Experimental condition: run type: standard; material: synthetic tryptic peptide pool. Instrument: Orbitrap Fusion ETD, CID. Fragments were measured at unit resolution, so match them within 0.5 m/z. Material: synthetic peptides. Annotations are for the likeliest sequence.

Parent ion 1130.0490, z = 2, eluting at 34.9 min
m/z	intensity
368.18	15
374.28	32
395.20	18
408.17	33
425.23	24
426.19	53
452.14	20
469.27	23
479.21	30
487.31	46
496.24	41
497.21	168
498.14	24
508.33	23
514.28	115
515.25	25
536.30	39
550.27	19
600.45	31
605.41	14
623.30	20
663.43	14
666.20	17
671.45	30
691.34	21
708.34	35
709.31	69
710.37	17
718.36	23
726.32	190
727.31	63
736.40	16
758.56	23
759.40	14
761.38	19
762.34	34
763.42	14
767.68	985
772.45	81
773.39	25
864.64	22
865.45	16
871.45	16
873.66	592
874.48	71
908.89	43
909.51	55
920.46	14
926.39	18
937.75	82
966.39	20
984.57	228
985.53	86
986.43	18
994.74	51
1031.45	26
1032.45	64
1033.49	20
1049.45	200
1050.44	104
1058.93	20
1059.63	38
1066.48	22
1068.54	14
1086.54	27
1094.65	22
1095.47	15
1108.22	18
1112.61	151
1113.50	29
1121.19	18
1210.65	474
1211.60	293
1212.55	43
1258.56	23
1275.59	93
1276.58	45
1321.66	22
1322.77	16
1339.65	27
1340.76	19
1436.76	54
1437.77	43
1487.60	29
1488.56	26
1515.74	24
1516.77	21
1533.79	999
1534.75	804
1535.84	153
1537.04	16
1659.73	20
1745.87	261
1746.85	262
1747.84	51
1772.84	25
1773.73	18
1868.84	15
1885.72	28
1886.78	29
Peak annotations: 1533.79 -> y14+, 767.68 -> y14++, 1534.75 -> y14+ iso1, 873.66 -> y16++, 1210.65 -> y11+, 1211.60 -> y11+ iso1, 1746.85 -> y16+ iso1, 1745.87 -> y16+, 984.57 -> y9+, 1049.45 -> b11+, 726.32 -> b8+, 497.21 -> b6-NH3+, 514.28 -> b6+, 1050.44 -> b11+ iso1, 1275.59 -> b13+, 985.53 -> y9+ iso1, 937.75 -> y18++, 772.45 -> y7+, 709.31 -> b8-NH3+, 1032.45 -> b11-NH3+, 727.31 -> b8+ iso1, 1436.76 -> y13+, 426.19 -> b5-NH3+, 994.74 -> y19++, 487.31 -> y4+, 1276.58 -> b13+ iso1, 1437.77 -> y13+ iso1, 908.89 -> y17++, 496.24 -> b6-H2O+, 708.34 -> b8-H2O+, 374.28 -> y3+, 600.45 -> y5+, 671.45 -> y6+, 1487.60 -> b15+, 1339.65 -> y12+, 1488.56 -> b15+ iso1, 1031.45 -> b11-H2O+, 773.39 -> y7+ iso1, 1772.84 -> b18+, 515.25 -> b6+ iso1, 1515.74 -> y14-H2O+, 425.23 -> b5-H2O+, 498.14 -> b6-NH3+ iso1, 1258.56 -> b13-NH3+, 469.27 -> y4-H2O+, 1094.65 -> y21++, 1321.66 -> y12-H2O+, 1033.49 -> b11-NH3+ iso1, 1058.93 -> y20++, 1659.73 -> b17+, 1340.76 -> y12+ iso1, 1773.73 -> b18+ iso1, 710.37 -> b8-NH3+ iso1, 1322.77 -> y12-H2O+ iso1, 368.18 -> b4-H2O+, 920.46 -> b10+
Rank 1: AAENGAPDPPEPEPDTALLQAR
Estimated confidence: 0.99
Alternative assignments: nothing close
Monoisotopic mass: 2258.0815 Da
Cleavages seen: 16 of 21
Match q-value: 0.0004
Observed mass: 2258.083 Da
Order not shown by the fragments: P7-D8, P12-E13, P14-D15, Q20-R22